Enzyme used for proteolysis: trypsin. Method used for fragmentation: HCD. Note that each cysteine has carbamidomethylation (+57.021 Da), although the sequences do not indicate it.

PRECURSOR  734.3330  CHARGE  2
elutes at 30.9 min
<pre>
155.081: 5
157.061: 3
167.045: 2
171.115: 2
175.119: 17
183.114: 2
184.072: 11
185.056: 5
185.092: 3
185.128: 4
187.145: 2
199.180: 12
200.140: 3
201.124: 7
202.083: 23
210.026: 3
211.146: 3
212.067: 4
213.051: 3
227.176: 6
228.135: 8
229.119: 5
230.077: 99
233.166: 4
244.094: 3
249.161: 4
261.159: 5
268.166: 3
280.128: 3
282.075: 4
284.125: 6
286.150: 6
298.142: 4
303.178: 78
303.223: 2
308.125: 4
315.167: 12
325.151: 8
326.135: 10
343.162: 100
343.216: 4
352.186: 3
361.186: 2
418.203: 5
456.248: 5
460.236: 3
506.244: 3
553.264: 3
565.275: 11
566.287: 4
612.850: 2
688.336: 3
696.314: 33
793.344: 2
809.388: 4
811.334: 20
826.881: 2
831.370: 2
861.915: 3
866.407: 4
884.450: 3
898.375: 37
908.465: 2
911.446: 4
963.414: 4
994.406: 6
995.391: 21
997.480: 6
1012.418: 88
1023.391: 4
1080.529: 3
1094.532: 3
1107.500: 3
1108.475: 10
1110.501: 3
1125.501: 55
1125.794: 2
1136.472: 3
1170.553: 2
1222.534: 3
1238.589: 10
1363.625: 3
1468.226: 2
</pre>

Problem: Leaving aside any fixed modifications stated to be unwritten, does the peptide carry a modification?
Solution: Modifications to report: none.

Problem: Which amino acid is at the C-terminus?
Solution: Arginine [R].

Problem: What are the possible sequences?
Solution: NDLLNSDMFDQR, 99%

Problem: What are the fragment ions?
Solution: y1 = 175.119, LL-CO internal = 199.180, LN-CO internal = 200.140, DL-CO internal = 201.124, a2 = 202.083, b2-H2O = 212.067, b2-NH3 = 213.051, LL internal = 227.176, LN internal = 228.135, DL internal = 229.119, b2 = 230.077, DQ internal = 244.094, y2-NH3 = 286.150, y2 = 303.178, a3 = 315.167, b3-H2O = 325.151, b3-NH3 = 326.135, b3 = 343.162, y3 = 418.203, b4 = 456.248, b5-NH3 = 553.264, y4 = 565.275, y5 = 696.314, y6 = 811.334, y7 = 898.375, y8-H2O = 994.406, y8-NH3 = 995.391, y8 = 1012.418, y9-H2O = 1107.500, y9-NH3 = 1108.475, y9 = 1125.501, y10 = 1238.589

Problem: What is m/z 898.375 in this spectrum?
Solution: m/z 898.375 is y7: the last 7 residues (SDMFDQR), charge 1+.